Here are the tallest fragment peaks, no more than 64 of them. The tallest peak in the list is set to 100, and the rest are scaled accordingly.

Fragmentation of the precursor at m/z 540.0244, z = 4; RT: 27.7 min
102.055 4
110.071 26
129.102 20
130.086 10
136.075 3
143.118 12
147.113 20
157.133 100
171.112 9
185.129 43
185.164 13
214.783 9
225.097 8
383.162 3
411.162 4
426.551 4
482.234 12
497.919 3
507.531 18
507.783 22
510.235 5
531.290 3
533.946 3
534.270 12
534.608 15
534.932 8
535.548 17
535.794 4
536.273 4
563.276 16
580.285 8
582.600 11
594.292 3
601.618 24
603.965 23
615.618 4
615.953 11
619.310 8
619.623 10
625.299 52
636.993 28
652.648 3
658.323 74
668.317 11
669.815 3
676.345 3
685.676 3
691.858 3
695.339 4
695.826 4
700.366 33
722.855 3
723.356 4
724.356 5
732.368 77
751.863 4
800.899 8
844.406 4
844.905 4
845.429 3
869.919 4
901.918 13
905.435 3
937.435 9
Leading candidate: ALVADSHPESERISM(+15.99)RQSK
ID confidence: 0.90
Modifications: oxidation on M15
Precursor mass error: +1.9 ppm
Matched intensity: 68%
Cleavages seen: 8 of 18
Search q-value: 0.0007
Protein match: Spectrin beta chain, non-erythrocytic 1 (Sptbn1, Q62261)
Residues: 1657-1675
Protein's organism: Mus musculus
Measured neutral mass: 2156.068 Da
Identified fragments: [(157.133, "a_2"), (732.368, "y_12++"), (658.323, "y_17+++"), (625.299, "y_16+++"), (185.129, "b_2"), (700.366, "y_12-CH4SO++"), (110.071, "Imm-H"), (601.618, "y_15+++"), (129.102, "y_1-H2O"), (147.113, "y_1"), (563.276, "y_14+++"), (534.608, "y_13+++ 13C"), (901.918, "y_15++"), (534.270, "y_13+++"), (143.118, "int. VA-CO"), (130.086, "y_1-NH3"), (937.435, "y_16++"), (171.112, "int. VA"), (800.899, "y_13++"), (225.097, "int. SH"), (619.310, "y_10++"), (844.905, "y_14++ 13C"), (723.356, "y_12-H2O++"), (411.162, "int. ADSH"), (844.406, "y_14++"), (102.055, "Imm-E"), (676.345, "b_7-H2O")]

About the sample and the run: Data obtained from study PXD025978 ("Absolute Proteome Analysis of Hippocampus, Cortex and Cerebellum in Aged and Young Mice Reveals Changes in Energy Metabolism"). The sample under study is from Mus musculus. Digest: trypsin. Peptides were fragmented with HCD and the spectra were recorded on Q Exactive HF.